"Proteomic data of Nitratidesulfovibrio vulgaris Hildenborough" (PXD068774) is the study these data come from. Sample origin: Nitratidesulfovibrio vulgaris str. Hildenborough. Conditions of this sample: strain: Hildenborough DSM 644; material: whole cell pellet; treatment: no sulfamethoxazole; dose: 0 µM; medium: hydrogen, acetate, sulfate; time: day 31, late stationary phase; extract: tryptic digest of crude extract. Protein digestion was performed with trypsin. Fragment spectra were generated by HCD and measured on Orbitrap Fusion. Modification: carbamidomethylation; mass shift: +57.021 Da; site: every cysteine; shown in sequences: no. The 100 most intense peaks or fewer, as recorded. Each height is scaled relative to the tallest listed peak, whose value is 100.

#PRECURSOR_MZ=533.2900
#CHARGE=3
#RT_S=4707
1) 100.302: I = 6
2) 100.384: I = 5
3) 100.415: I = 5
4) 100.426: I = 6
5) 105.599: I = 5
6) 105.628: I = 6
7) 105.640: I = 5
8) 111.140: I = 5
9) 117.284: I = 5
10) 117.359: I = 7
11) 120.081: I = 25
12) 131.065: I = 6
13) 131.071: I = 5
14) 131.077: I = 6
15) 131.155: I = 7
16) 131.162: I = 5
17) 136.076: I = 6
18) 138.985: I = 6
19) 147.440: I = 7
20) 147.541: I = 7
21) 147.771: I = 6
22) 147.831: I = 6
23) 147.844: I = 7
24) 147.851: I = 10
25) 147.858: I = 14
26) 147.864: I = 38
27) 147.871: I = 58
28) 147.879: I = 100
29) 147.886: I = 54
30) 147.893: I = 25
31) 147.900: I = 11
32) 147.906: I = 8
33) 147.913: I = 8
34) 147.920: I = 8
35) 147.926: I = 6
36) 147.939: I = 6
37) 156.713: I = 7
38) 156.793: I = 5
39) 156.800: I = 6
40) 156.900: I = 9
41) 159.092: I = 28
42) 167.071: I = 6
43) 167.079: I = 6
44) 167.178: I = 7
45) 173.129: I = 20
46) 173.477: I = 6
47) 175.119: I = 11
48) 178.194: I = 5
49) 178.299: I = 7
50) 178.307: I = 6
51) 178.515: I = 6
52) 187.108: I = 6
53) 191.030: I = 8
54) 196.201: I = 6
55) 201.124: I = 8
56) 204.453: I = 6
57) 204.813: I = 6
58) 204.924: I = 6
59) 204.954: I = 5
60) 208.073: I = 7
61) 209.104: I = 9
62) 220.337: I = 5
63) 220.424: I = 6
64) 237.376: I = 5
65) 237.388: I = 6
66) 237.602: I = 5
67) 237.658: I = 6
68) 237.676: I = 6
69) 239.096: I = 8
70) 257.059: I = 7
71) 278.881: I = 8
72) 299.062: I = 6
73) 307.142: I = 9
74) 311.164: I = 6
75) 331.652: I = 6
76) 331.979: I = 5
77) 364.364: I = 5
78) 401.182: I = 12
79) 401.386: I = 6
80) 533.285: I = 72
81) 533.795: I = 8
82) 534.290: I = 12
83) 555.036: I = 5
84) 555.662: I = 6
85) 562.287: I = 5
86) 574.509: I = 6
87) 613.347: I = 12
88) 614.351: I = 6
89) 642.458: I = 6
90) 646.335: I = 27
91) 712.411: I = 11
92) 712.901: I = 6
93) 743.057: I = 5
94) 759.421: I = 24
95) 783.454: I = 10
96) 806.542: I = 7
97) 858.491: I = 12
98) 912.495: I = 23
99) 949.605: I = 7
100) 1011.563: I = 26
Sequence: ISDSAIVEAVTLSHR
Confidence in the match: highly likely
Modifications: none
Molecular formula: C68H116N20O24
Precursor error: +0.6 ppm
Matched intensity: 11%
Bonds covered: 7 of 14
From protein: Chaperone protein ClpB (clpB, Q72AW6)
Neutral mass: 1596.848 Da
Peak assignments: 173.129 [a2]; 175.119 [y1]; 201.124 [b2]; 613.347 [y5]; 614.351 [y5 isotope]; 712.411 [y6]; 783.454 [y7]; 912.495 [y8]; 1011.563 [y9]